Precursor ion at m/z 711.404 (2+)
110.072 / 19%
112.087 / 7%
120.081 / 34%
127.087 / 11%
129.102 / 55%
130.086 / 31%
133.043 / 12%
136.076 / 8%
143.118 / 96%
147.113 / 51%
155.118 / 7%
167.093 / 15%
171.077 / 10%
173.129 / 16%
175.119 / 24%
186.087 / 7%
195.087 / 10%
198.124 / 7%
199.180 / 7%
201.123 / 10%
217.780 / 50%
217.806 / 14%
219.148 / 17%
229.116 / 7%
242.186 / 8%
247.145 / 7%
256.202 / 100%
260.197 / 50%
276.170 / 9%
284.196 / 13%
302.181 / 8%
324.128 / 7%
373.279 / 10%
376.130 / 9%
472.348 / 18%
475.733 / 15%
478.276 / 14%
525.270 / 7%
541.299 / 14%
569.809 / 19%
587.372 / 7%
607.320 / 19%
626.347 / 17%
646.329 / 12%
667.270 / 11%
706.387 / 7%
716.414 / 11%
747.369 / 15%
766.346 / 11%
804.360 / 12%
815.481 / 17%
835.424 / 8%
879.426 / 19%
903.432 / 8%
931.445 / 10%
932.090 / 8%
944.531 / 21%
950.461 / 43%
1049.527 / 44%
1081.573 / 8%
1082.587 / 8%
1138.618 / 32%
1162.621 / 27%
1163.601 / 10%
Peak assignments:
147.113 y1 +K
260.197 y2 +I
373.279 y3 +I
472.348 y4 +V
587.372 y5 +D
716.414 y6 +E
815.481 y7 +V
944.531 y8 +E
1081.573 y9 +H
541.299 y9^2
1138.618 y10 +G
569.809 y10^2
626.347 y11^2 +L
284.196 b2 +(cam)-LL
478.276 b4 +GH
607.320 b5 +E
706.387 b6 +V
835.424 b7 +E
950.461 b8 +D
475.733 b8^2
1049.527 b9 +V
525.270 b9^2
1162.621 b10 +I
129.102 y1-H2O
130.086 y1-NH3
242.186 y2-H2O
143.118 a1
256.202 a2
167.093 int. GH-CO
195.087 int. GH
201.123 int. EV-CO
229.116 int. EV
324.128 int. GHE
110.072 imm. H
Assignment: (cam)-LLGHEVEDVIIK
Match probability: 85%
Calculated mass: 1420.7926 Da
Protein: Regulator of nonsense transcripts 1 (UPF1, Q92900)
Location: 456-467
Protein's organism: Homo sapiens
Stretches of unproven order: none

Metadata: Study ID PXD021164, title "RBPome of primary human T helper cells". Taxon: Homo sapiens. The study maps RNA-binding proteins (the RBPome) of primary T helper cells by UV crosslinking followed by oligo-dT RNA interactome capture and orthogonal organic phase separation. This human RNA interactome capture subset compares UV-crosslinked with non-crosslinked CD4+ T cell blasts cultured under TH0 conditions from separate donors, plus one induced regulatory T cell sample. Sample details: material: CD4+ T helper cells (TH0 culture); treatment: UV crosslinking; extract: oligo-dT RNA interactome capture eluate, RNase treated. Protein digestion was performed with trypsin. The fragmentation method was HCD, and the measurements were made on Q Exactive HF.